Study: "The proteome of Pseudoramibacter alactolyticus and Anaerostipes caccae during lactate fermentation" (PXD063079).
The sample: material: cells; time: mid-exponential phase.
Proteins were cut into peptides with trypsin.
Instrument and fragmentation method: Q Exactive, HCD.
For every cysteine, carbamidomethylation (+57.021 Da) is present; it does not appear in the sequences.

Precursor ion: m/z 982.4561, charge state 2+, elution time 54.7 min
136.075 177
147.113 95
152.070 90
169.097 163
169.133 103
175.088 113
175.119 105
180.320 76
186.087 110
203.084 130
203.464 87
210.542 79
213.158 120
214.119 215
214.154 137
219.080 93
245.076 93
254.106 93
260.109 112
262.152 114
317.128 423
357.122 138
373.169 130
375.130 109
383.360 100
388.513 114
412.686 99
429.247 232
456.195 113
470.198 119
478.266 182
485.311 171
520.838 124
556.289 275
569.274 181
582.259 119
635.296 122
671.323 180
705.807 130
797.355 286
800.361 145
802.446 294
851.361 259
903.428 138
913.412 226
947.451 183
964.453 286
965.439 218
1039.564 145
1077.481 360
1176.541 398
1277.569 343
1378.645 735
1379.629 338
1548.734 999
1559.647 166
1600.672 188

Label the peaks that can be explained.
175.119	y1
262.152	y2
556.289	y4
671.323	y5
800.361	y6
1077.481	y8
1176.541	y9
1277.569	y10
1378.645	y11
1548.734	y13
203.084	b2
317.128	b3
456.195	b5-NH3
569.274	b6-NH3
175.088	a2
214.119	internal NV
245.076	internal ED
136.075	immonium Y

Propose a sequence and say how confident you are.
{"AMNVGLTTVNYEDFFSR": "90%"}